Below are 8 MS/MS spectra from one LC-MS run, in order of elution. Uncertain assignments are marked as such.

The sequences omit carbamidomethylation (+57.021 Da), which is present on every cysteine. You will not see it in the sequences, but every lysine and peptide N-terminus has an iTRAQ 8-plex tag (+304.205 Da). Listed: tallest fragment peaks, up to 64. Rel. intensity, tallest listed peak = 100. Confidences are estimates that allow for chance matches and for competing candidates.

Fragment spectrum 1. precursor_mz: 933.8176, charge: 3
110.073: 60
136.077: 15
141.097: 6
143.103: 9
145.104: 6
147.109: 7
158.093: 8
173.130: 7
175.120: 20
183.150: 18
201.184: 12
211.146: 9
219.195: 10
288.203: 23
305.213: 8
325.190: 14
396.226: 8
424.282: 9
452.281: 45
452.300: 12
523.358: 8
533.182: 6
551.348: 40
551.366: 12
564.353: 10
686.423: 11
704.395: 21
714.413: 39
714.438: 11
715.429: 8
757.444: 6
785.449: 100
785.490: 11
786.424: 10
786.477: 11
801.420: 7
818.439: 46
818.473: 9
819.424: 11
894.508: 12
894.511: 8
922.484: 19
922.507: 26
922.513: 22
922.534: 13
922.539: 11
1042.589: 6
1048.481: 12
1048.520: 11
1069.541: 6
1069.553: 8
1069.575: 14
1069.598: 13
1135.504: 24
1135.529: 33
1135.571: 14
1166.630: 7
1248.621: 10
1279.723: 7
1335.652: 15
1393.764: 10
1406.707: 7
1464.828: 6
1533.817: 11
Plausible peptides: {"FVYAHFPINASISN[+0.9840]N[+0.9840]NSSIEIR": "55%", "FVYAHFPINASISNN[+0.9840]N[+0.9840]SSIEIR": "30%", "FVYAHFPINASISN[+0.9840]NN[+0.9840]SSIEIR": "10%"}
The doubt is over which residue is modified.
Observed mass: 2798.431 Da
Fragment matches under the best match: {"785.449": "b4", "110.073": "Imm-H", "818.439": "y7", "452.281": "b1", "551.348": "b2", "714.413": "b3", "1135.529": "y10", "922.507": "b5", "288.203": "y2", "704.395": "y6", "175.120": "y1", "183.150": "int. PI-CO", "1335.652": "y12", "136.077": "Imm-Y", "1135.571": "b18++", "325.190": "int. PIN", "1069.575": "b6", "1048.481": "y9", "1533.817": "b11-H2O", "1048.520": "b16++", "686.423": "a3", "1248.621": "y11", "1393.764": "b9", "424.282": "a1", "211.146": "int. PI", "894.511": "a5", "523.358": "a2", "396.226": "int. PINA", "305.213": "cleaved tag", "158.093": "y1-NH3", "1166.630": "b7", "801.420": "y7-NH3", "1279.723": "b8"}

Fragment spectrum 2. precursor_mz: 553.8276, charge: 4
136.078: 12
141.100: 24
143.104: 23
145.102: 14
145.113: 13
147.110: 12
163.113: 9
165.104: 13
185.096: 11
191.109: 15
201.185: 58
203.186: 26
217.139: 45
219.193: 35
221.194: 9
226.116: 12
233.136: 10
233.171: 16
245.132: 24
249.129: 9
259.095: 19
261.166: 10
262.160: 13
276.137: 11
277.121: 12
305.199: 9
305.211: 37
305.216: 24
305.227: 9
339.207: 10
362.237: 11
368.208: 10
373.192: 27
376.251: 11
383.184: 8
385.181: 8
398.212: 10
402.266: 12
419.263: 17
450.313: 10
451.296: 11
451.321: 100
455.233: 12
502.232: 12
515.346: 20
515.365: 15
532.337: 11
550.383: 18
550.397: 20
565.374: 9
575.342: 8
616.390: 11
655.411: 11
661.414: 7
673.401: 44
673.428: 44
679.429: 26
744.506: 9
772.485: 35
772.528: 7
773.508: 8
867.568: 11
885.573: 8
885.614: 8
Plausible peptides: {"PLTGVIFEPFQEVK": "99%"}
Modifications: only the fixed ones; Explained intensity: 31%; Bond coverage: 9 of 13; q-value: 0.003; Observed mass: 2211.281 Da
Fragment matches: {"451.321": "y1", "673.428": "b4", "305.211": "cleaved tag", "772.485": "b5", "679.429": "y3", "515.346": "b2", "550.383": "y2", "502.232": "int. EPFQ", "402.266": "b1", "655.411": "b4-H2O", "616.390": "b3", "867.568": "b6-H2O", "885.573": "b6", "661.414": "y3-H2O"}

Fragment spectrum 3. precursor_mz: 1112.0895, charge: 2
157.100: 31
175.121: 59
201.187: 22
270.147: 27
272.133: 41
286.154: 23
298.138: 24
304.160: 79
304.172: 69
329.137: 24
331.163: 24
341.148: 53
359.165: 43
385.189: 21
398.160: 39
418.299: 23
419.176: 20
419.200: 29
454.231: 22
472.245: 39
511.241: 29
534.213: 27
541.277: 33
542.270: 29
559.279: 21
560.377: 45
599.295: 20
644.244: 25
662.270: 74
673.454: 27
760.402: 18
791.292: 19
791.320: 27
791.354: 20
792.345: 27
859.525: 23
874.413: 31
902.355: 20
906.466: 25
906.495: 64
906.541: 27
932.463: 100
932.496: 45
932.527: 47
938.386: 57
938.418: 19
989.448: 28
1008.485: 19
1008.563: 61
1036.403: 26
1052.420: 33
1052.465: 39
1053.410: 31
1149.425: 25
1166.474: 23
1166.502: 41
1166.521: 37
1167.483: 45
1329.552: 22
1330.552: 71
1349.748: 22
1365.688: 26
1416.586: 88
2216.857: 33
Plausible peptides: {"LAALADLYVN[+0.9840]DAFGTAHR": "65%"}
Observed mass: 2222.164 Da
Fragment matches: {"175.121": "y1", "560.377": "b3", "541.277": "y5", "874.413": "y8", "989.448": "y9", "673.454": "b4", "859.525": "b6", "418.299": "b1", "1349.748": "b10"}

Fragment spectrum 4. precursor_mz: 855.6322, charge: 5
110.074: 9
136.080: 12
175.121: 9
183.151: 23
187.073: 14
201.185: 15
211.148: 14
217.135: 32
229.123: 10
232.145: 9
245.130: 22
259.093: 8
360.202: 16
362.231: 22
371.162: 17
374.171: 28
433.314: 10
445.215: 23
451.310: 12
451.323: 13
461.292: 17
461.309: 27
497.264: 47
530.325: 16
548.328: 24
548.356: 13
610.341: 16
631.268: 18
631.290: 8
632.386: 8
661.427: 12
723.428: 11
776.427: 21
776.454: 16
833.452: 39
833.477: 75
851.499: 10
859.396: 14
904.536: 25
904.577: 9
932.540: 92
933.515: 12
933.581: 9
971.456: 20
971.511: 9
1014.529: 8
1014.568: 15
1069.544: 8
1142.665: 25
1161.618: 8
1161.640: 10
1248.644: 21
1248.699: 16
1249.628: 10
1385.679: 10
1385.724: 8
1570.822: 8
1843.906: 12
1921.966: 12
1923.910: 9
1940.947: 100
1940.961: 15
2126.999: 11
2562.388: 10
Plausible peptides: {"GVSIDGVPLPFEAGEIDFGEPGTN[+0.9840]GQHSFYQLIHQGR": "90%"}
Modifications: deamidation on N24; Explained intensity: 61%; Bond coverage: 23 of 36; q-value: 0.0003; Observed mass: 4273.125 Da
Fragment matches: {"1940.947": "y17", "932.540": "b7", "833.477": "b6", "497.264": "y4", "217.135": "int. PF-CO", "374.171": "int. PFE", "461.309": "b2", "1142.665": "b9", "548.328": "b3", "362.231": "b1", "245.130": "int. PF", "1248.644": "y10", "360.202": "y3", "776.454": "b5", "610.341": "y5", "530.325": "b3-H2O", "187.073": "int. GE", "1843.906": "y16", "661.427": "b4", "723.428": "y6", "2126.999": "y19", "433.314": "a2", "851.499": "y7", "110.074": "Imm-H", "175.121": "y1", "232.145": "y2", "1923.910": "y17-NH3", "1161.618": "y9", "1385.724": "y11", "1014.529": "y8", "1570.822": "y13"}

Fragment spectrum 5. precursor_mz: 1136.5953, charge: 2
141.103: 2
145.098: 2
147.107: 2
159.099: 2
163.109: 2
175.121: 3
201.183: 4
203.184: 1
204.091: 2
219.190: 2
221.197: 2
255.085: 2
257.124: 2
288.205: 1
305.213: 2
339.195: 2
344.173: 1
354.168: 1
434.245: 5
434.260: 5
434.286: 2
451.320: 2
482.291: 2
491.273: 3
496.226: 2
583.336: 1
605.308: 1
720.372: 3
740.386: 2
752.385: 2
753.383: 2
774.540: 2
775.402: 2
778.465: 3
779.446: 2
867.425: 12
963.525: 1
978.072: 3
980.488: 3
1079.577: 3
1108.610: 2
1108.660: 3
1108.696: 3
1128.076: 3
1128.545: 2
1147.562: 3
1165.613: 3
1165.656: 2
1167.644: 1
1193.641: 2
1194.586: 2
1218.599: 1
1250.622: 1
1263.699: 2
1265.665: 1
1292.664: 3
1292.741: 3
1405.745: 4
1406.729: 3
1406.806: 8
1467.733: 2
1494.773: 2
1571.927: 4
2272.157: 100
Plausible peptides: {"EGNFDLVGNN[-17.0265]FPVFFIR": "65%", "EGNFDLVGN[-17.0265]NFPVFFIR": "5%"}
The doubt is over which residue is modified.
Observed mass: 2271.176 Da
Fragment matches under the best match: {"2272.157": "precursor", "867.425": "b5", "434.260": "b1", "1405.745": "y12", "175.121": "y1", "980.488": "b6", "1079.577": "b7", "778.465": "y6", "491.273": "b2", "1128.076": "precursor-NH3++", "1292.664": "y11", "305.213": "cleaved tag", "752.385": "b4", "1250.622": "b9", "288.205": "y2", "605.308": "b3"}

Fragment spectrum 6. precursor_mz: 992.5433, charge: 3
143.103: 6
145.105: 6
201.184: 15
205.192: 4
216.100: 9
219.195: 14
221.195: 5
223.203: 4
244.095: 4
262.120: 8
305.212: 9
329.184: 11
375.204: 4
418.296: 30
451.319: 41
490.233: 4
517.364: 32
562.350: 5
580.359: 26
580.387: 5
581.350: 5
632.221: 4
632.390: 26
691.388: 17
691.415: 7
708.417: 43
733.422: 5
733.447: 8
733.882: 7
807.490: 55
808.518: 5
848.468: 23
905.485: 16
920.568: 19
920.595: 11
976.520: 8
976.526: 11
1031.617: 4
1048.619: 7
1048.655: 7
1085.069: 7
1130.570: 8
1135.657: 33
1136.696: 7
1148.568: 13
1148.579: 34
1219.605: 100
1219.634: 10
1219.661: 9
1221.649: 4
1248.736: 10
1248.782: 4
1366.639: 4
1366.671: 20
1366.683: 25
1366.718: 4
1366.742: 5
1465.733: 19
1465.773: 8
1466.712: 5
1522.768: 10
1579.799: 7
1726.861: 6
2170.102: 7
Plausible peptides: {"LVDTN[+0.9840]GAGDAFVGGFLSQLVQEK at M+1": "90%"}
Modifications: deamidation on N5; Explained intensity: 69%; Bond coverage: 21 of 22; Observed mass: 2974.608 Da (M+1 peak)
Fragment matches: {"1219.605": "b10", "807.490": "y4", "708.417": "y3", "451.319": "y1", "1135.657": "y7", "517.364": "b2", "418.296": "b1", "632.390": "b3", "580.359": "y2", "1366.683": "b11", "848.468": "b5", "920.568": "y5", "1465.733": "b12", "691.388": "y3-NH3", "905.485": "b6", "1148.568": "b9", "976.526": "b7", "1248.736": "y8", "1522.768": "b13", "305.212": "cleaved tag", "733.447": "b4", "262.120": "int. GGF", "1130.570": "b9-H2O", "1579.799": "b14", "1048.619": "y6", "1726.861": "b15", "562.350": "y2-H2O", "375.204": "int. AFVG", "1031.617": "y6-NH3"}

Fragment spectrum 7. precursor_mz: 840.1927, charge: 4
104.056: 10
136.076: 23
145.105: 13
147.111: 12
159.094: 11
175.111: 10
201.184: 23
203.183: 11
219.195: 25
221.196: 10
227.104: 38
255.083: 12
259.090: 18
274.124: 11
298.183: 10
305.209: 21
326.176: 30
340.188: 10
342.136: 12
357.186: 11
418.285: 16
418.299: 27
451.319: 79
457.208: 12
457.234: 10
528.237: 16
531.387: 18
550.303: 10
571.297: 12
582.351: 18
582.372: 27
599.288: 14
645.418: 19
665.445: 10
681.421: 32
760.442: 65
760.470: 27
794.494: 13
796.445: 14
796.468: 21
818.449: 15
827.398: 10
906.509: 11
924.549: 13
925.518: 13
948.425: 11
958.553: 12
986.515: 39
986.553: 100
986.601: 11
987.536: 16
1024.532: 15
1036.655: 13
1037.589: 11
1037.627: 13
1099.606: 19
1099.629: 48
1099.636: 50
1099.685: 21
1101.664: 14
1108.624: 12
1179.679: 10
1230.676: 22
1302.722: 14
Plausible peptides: {"ILNDPELMAAFSDPEVMAALQDVMK at M+1": "99%"}
Modifications: only the fixed ones; Explained intensity: 44%; Bond coverage: 15 of 24; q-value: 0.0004; Observed mass: 3356.742 Da (M+1 peak)
Fragment matches: {"986.553": "b6", "451.319": "y1", "760.442": "b4", "1099.629": "b7", "681.421": "y3", "418.299": "b1", "1230.676": "b8", "645.418": "b3", "531.387": "b2", "582.351": "y2", "818.449": "y12++", "796.445": "y4", "599.288": "int. PEVMAA", "958.553": "a6", "457.208": "int. PEVM", "1108.624": "y7", "274.124": "int. MAA", "1037.589": "y6", "906.509": "y5-H2O", "340.188": "int. PEL", "104.056": "Imm-M", "1179.679": "y8"}

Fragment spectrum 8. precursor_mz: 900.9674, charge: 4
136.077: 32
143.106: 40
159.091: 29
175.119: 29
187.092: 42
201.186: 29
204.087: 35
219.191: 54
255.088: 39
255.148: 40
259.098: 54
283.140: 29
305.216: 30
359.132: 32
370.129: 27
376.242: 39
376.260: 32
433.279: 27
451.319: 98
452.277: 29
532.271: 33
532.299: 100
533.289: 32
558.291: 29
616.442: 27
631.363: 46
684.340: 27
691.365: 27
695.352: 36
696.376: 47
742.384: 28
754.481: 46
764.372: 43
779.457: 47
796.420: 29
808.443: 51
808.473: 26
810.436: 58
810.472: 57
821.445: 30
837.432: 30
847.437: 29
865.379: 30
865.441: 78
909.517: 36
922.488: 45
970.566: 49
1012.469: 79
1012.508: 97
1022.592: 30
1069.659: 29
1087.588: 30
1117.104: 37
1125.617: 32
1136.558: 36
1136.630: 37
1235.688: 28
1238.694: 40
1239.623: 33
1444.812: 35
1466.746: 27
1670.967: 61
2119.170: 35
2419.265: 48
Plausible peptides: {"ATN[+0.9840]GDTFLGGEDFDNALLDFLVSEFKR": "85%"}
Modifications: deamidation on N3; Explained intensity: 21%; Bond coverage: 11 of 26; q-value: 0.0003; Observed mass: 3599.840 Da
Fragment matches: {"1012.469": "b7", "1670.967": "y11", "970.566": "y5", "2419.265": "y18", "779.457": "y10++", "754.481": "y3", "764.372": "b5", "1117.104": "y16++", "1444.812": "y9", "1239.623": "b10", "305.216": "cleaved tag", "175.119": "y1"}

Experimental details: The sample originates from Arachis hypogaea. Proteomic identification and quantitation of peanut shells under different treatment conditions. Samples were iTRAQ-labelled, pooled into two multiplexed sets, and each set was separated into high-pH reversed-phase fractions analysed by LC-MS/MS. Sample details: run type: fraction series; material: shell; extract: high-pH reversed-phase peptide fraction; itraq channels: mixed treatment conditions. The protease here was trypsin. MS instrument: TripleTOF 5600.